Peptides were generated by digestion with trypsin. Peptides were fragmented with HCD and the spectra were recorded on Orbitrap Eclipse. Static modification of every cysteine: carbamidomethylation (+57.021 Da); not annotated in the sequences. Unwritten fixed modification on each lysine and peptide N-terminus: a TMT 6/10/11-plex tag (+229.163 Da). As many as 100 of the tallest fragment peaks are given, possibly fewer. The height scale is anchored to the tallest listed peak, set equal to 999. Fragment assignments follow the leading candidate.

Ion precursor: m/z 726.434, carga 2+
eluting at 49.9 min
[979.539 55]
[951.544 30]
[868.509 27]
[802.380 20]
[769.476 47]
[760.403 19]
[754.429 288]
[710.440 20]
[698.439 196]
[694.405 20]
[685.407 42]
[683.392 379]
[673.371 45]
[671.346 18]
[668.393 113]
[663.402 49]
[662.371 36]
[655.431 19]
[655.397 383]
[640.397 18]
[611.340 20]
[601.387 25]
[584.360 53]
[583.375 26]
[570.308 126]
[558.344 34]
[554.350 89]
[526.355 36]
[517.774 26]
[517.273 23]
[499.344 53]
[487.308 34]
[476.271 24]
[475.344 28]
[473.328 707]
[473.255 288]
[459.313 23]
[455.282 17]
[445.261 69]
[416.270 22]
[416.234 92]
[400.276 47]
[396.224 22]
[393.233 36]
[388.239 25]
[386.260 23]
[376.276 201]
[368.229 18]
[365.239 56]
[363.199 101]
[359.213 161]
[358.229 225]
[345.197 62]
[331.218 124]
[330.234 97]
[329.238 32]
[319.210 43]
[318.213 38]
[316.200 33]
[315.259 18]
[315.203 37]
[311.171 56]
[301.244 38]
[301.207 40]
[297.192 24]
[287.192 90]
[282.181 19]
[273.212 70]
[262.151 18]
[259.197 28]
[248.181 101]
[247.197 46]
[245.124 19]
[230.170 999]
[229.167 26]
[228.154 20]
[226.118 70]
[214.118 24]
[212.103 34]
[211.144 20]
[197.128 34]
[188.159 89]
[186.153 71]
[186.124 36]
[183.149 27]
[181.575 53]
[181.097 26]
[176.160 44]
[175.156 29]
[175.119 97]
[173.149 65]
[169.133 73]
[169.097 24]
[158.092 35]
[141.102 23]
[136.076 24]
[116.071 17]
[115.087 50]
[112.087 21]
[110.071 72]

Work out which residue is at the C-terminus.
Lysine [K].

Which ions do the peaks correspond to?
376.276 → y1
473.328 → y2
601.387 → y3
698.439 → y4
769.476 → y5
359.213 → b1
416.234 → b2
473.255 → b3
570.308 → b4
683.392 → b5
754.429 → b6
979.539 → b8
583.375 → y3-H2O
584.360 → y3-NH3
331.218 → a1
388.239 → a2
445.261 → a3
655.397 → a5
951.544 → a8
212.103 → int GGP
282.181 → int PLA
230.170 → whole tag

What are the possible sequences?
EGGPLAPQPK (prob. 99%)

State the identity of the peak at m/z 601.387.
You are looking at y3 at m/z 601.387, which corresponds to the last 3 residues (QPK), charge 1+.

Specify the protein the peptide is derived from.
Inactive rhomboid protein 1 (Rhbdf1, Q6PIX5), residues 329 to 338.

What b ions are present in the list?
b1, b2, b3, b4, b5, b6 and b8.

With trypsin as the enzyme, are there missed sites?
The peptide contains none.